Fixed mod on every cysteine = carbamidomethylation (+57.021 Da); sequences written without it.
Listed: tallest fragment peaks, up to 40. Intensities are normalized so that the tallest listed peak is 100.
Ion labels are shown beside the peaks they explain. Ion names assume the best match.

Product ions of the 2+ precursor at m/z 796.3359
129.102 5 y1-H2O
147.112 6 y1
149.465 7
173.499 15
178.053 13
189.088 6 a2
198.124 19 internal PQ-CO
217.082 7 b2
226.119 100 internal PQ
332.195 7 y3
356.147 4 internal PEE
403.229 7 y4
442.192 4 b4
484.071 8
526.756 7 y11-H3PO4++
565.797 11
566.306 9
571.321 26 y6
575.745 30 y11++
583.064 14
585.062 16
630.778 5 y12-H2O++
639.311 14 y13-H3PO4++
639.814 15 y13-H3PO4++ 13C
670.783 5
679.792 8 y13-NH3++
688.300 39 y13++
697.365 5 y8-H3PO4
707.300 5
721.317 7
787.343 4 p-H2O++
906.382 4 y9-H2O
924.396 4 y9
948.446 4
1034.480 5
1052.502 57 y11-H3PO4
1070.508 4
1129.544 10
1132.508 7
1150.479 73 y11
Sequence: SEPQPEEGS[+79.9663]PAAGQK
Estimated probability: 0.95
Calculated monoisotopic mass: 1590.6563 Da; Mass error: +0.6 ppm; Intensity explained: 77%; Cleavages seen: 7 of 14; Protein: DNA (cytosine-5)-methyltransferase 3A (Dnmt3a, O88508); Observed mass: 1590.657 Da; Residues the ladder does not order: S1-E2, P3-Q4, P5-E6, E7-S9, P10-A11, G13-Q14

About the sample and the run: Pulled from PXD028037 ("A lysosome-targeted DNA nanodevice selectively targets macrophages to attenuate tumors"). Organism: Mus musculus. Cells lysed in 4% sodium deoxycholate, reduced with DTT, alkylated with iodoacetamide, trypsin digested overnight, SDC removed by TFA precipitation, desalted on Oasis HLB µElution plate; LC-MS/MS on Orbitrap Fusion Lumos. The digesting enzyme was trypsin. The spectra come from Orbitrap Fusion Lumos, and fragmentation was by HCD.